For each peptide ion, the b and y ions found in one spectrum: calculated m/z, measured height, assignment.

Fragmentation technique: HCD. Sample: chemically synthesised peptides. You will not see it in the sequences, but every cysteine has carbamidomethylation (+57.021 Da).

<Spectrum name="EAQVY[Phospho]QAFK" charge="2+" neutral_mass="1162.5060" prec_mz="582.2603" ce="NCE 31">
<moz>736.307 835.375 294.181 147.113 365.218 493.277 329.146 418.191 482.220 201.087 963.434 799.302 1034.471 368.657 428.214 517.739</moz>
<I>100 71 26 20 19 16 12 6 6 5 5 2 2 1 1 1</I>
<assignment>"y5" "y6" "y2" "y1" "y3" "y4" "b3" "y6²⁺" "y7²⁺" "b2" "y7" "b6" "y8" "y5²⁺" "b4" "y8²⁺"</assignment>
</Spectrum>

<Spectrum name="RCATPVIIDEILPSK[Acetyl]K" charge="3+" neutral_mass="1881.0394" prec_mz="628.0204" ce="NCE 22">
<moz>501.303 578.295 634.837 798.429 614.387 685.345 971.541 399.718 456.260 513.774 727.471 1155.583 691.379 856.514 911.513 1084.625 542.816 1268.667 404.250 489.224 1026.540 147.113 343.176 868.474 293.642 317.218 599.358</moz>
<I>100 68 59 44 39 27 26 21 21 20 20 19 18 11 11 8 5 5 4 4 4 3 3 3 2 1 1</I>
<assignment>"y4" "b10²⁺" "b11²⁺" "b7" "y5" "b6" "y8" "b7²⁺" "b8²⁺" "b9²⁺" "y6" "b10" "b12²⁺" "y7" "b8" "y9" "y9²⁺" "b11" "y3" "b4" "b9" "y1" "b6²⁺" "b15²⁺" "b5²⁺" "y2" "y10²⁺"</assignment>
</Spectrum>

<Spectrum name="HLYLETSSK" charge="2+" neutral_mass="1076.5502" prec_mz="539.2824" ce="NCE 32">
<moz>251.150 827.415 940.499 422.225 147.113 664.351 234.145 321.177 551.267 414.214 656.340 527.298 757.388 844.420 931.452 328.674</moz>
<I>100 100 42 27 22 21 19 17 16 15 13 9 4 3 3 1</I>
<assignment>"b2" "y7" "y8" "y4" "y1" "y6" "y2" "y3" "y5" "b3" "b5" "b4" "b6" "b7" "b8" "b5²⁺"</assignment>
</Spectrum>

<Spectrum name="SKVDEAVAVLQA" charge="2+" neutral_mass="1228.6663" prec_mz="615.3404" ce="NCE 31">
<moz>899.483 800.415 218.114 729.378 1012.567 331.198 400.711 630.309 450.245 216.134 559.272 365.193 430.230 315.203 506.787</moz>
<I>100 73 47 33 28 21 20 17 10 6 6 3 3 2 2</I>
<assignment>"b9" "b8" "y2" "b7" "b10" "y3" "b8²⁺" "b6" "b9²⁺" "b2" "b5" "b7²⁺" "b4" "b3" "b10²⁺"</assignment>
</Spectrum>

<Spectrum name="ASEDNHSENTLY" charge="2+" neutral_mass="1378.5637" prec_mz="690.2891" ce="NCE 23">
<moz>543.210 1085.413 599.752 182.081 295.165 1198.497 984.365 492.686 870.322 159.076 396.213 654.248 403.146 510.256 517.189 741.280 1092.459</moz>
<I>100 40 39 37 32 14 9 8 5 3 3 3 1 1 1 1 1</I>
<assignment>"b10²⁺" "b10" "b11²⁺" "y1" "y2" "b11" "b9" "b9²⁺" "b8" "b2" "y3" "b6" "b4" "y4" "b5" "b7" "y9"</assignment>
</Spectrum>

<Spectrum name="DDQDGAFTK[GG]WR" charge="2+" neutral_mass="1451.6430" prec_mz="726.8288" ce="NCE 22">
<moz>851.452 979.511 704.384 1094.538 361.198 611.802 602.205 474.147 922.489 359.120 749.274 175.119 669.315 1092.459 531.168 231.061 850.321 1278.539 547.773 490.259 1222.596</moz>
<I>100 74 69 54 45 41 37 32 25 23 21 20 19 15 12 11 11 9 3 2 2</I>
<assignment>"y5" "y7" "y4" "y8" "y2" "y9²⁺" "b6" "b4" "y6" "b3" "b7" "y1" "y10²⁺" "b9" "b5" "b2" "b8" "b10" "y8²⁺" "y7²⁺" "y9"</assignment>
</Spectrum>

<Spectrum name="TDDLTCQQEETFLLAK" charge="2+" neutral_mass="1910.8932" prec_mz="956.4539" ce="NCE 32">
<moz>332.109 218.150 331.234 217.082 1366.667 444.318 950.519 692.434 1078.578 147.113 1467.715 591.386 445.193 821.477 1206.636 546.241 706.271 834.330 962.388</moz>
<I>100 33 26 19 18 17 16 15 14 13 13 12 11 11 11 10 2 2 2</I>
<assignment>"b3" "y2" "y3" "b2" "y11" "y4" "y8" "y6" "y9" "y1" "y12" "y5" "b4" "y7" "y10" "b5" "b6" "b7" "b8"</assignment>
</Spectrum>